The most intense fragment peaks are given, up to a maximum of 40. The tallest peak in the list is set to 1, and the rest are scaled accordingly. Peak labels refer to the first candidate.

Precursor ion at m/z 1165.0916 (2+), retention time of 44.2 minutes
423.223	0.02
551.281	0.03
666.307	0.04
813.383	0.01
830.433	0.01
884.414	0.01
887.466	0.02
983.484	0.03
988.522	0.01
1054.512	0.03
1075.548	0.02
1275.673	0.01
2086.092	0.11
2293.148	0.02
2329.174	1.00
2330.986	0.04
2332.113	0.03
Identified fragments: {"int PPLD": 423.223, "b6": 551.281, "b7": 666.307, "b8": 813.383, "y8": 830.433, "b9": 884.414, "y9": 887.466, "b10": 983.484, "y10": 988.522, "b11": 1054.512, "y11": 1075.548, "y13": 1275.673, "y21": 2086.092, "precursor": 2329.174}
Candidate: GGEPPLDFAVASLSTGGQQLTAGR, probability 90%
Modified residues: none; Error: -1.0 ppm; Matched intensity: 94%; Bond coverage: 11 of 23; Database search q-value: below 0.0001; Source protein: Uncharacterized protein (CCNA_00636, A0A0H3C692); Protein positions: 128-151; Precursor neutral mass: 2328.169 Da; Order not shown by the fragments: G1-E3, P4-L6, S12-L13, G17-R24

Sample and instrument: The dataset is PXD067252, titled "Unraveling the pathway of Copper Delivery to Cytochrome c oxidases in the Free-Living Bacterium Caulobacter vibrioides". The sample is from Caulobacter vibrioides NA1000. Sample conditions: strain: NA1000; material: whole cells. The peptides result from digestion with trypsin. Measured on timsTOF Pro.